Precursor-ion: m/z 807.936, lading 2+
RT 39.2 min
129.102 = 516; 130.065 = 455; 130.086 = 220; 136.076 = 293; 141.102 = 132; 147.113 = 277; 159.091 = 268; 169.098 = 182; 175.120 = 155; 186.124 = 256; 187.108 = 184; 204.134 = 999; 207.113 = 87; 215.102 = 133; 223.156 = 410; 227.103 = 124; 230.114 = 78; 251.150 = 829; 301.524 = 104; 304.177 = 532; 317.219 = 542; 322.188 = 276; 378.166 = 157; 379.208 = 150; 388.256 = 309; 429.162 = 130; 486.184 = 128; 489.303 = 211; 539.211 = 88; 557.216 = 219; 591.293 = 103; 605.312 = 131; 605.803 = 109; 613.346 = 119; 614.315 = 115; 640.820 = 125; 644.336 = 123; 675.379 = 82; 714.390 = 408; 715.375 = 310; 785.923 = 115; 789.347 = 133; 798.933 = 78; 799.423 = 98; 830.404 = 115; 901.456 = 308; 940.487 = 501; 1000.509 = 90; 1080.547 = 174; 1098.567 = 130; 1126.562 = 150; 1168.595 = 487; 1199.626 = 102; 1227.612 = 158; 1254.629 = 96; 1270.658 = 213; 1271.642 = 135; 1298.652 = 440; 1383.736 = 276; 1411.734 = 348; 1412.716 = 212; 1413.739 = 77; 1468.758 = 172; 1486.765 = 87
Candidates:
1. TRLNQTPEWTALGK, probability 99%
Modified residues: none | Calculated mass: 1613.8526 Da | Matched intensity: 51% | Neutral mass: 1613.857 Da | Order not fixed by the main ion series: T1-Q5, P7-E8
Fragment ions: y1-H2O (129.102) | y1-NH3 (130.086) | y1 (147.113) | imm. W (159.091) | y2-H2O (186.124) | y2-NH3 (187.108) | y2 (204.134) | int. PE (227.103) | int. QT (230.114) | y3 (317.219) | y4 (388.256) | y5 (489.303) | b10-NH3^2 (605.803) | b5 (613.346) | b10^2 (614.315) | b11-H2O^2 (640.820) | y6 (675.379) | b6 (714.390) | precursor-H2O^2 (798.933) | precursor-NH3^2 (799.423) | b8 (940.487) | a9 (1098.567) | b9 (1126.562) | b10 (1227.612) | a11 (1270.658) | b11 (1298.652) | a12 (1383.736) | b12 (1411.734) | b13 (1468.758)

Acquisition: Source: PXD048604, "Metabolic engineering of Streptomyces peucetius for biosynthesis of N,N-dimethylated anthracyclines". Sample from Streptomyces peucetius subsp. caesius. The protease here was trypsin. Instrument used: Q Exactive HF. Fragmentation used: HCD.